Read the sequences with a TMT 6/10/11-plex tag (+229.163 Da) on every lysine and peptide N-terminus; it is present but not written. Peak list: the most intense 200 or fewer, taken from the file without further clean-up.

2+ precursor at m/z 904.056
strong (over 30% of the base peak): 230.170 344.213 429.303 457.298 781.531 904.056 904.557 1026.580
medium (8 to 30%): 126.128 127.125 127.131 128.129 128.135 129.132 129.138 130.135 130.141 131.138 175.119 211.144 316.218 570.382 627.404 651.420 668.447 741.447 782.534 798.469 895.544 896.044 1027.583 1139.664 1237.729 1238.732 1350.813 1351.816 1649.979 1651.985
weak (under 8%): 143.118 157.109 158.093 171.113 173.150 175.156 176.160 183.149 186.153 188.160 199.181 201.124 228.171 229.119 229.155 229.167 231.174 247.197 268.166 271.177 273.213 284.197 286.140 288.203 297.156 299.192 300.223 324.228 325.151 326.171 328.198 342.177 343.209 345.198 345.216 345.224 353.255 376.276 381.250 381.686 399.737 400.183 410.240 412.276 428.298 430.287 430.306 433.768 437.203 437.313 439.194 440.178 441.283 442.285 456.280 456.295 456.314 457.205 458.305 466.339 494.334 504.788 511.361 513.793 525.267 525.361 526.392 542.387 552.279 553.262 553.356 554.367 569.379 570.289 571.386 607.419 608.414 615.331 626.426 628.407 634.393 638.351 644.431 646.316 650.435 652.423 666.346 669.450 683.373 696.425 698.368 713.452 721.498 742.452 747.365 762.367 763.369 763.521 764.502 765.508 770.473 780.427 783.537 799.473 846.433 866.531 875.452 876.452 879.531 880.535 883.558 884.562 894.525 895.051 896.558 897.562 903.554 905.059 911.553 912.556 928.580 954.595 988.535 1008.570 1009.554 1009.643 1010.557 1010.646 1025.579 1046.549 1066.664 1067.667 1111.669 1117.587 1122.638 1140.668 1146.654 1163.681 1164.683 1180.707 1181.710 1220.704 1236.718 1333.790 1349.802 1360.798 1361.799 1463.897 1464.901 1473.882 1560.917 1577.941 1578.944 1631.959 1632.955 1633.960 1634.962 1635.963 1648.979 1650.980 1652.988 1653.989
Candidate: NILGNGIDIPLLGLR (confidence 0.99)
Chemical formula: C79[13C]4H144N21[15N]O22; Theoretical neutral mass: 1806.0930 Da; Source protein: Choline O-acetyltransferase (ChAT, P07668); Precursor neutral mass: 1806.097 Da
What each peak is: 175.119 is y1, 288.203 is y2, 345.224 is y3, 668.447 is y6, 781.531 is y7, 896.558 is y8, 1009.643 is y9, 1066.664 is y10, 1180.707 is y11, 1237.729 is y12, 1350.813 is y13, 1463.897 is y14, 344.213 is b1, 457.298 is b2, 570.382 is b3, 627.404 is b4, 741.447 is b5, 798.469 is b6, 911.553 is b7, 1026.580 is b8, 1139.664 is b9, 1236.718 is b10, 1349.802 is b11, 157.109 is y1-H2O, 158.093 is y1-NH3, 271.177 is y2-NH3, 328.198 is y3-NH3, 441.283 is y4-NH3, 554.367 is y5-NH3, 651.420 is y6-NH3, 764.502 is y7-NH3, 879.531 is y8-NH3, 1163.681 is y11-NH3, 1220.704 is y12-NH3, 1333.790 is y13-NH3, 553.356 is b3-NH3, 894.525 is b7-NH3, 1008.570 is b8-H2O, 1009.554 is b8-NH3, 1122.638 is b9-NH3, 316.218 is a1, 429.303 is a2, 542.387 is a3, 713.452 is a5, 770.473 is a6, 883.558 is a7, 1111.669 is a9, 895.051 is parent-H2O++, 895.544 is parent-NH3++, 904.056 is parent++, 143.118 is internal LG-CO, 171.113 is internal LG, 183.149 is internal IP-CO, 201.124 is internal ID-CO, 211.144 is internal IP, 229.119 is internal ID, 284.197 is internal ILG, 286.140 is internal GID, 324.228 is internal IPL, 326.171 is internal DIP, 342.177 is internal LGNG, 381.250 is internal PLLG, 400.183 is internal NGID, 437.313 is internal IPLL, 494.334 is internal PLLGL, 230.170 is intact tag, 126.128 is reporter, 127.125 is reporter, 127.131 is reporter, 128.129 is reporter, 128.135 is reporter, 129.132 is reporter, 129.138 is reporter, 130.135 is reporter, 130.141 is reporter, 131.138 is reporter, 231.174 is intact tag isotope, 345.216 is b1 isotope, 430.306 is a2 isotope, 442.285 is y4-NH3 isotope, 458.305 is b2 isotope, 571.386 is b3 isotope, 628.407 is b4 isotope, 652.423 is y6-NH3 isotope, 669.450 is y6 isotope, 742.452 is b5 isotope, 765.508 is y7-NH3 isotope, 782.534 is y7 isotope, 783.537 is y7 2nd isotope, 799.473 is b6 isotope, 880.535 is y8-NH3 isotope, 884.562 is a7 isotope, 896.044 is parent-NH3++ isotope, 897.562 is y8 isotope, 904.557 is parent++ isotope, 905.059 is parent++ 2nd isotope, 912.556 is b7 isotope, 1010.557 is b8-NH3 isotope, 1010.646 is y9 isotope, 1027.583 is b8 isotope, 1067.667 is y10 isotope, 1140.668 is b9 isotope, 1164.683 is y11-NH3 isotope, 1181.710 is y11 isotope, 1238.732 is y12 isotope, 1351.816 is y13 isotope, 1464.901 is y14 isotope
Apparently also in the isolation window: QAADM(ox)ILLDDNFASIVTGVEEGR/3 at m/z 903.79, with 615.331 is b4, 646.316 is y6, 747.365 is y7, 762.367 is b5, 846.433 is y8, 875.452 is b6, 988.535 is b7, 1046.549 is y10, 1117.587 is y11

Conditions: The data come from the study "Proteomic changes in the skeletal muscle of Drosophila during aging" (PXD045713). The sample comes from Drosophila melanogaster. Recorded for this sample: run type: fraction series; strain: w1118; material: thorax (skeletal muscle), male; mixed conditions: age 1 week and 8 weeks; fraction: 15. The proteins were cleaved with trypsin. Recorded with HCD fragmentation (instrument: Orbitrap Fusion).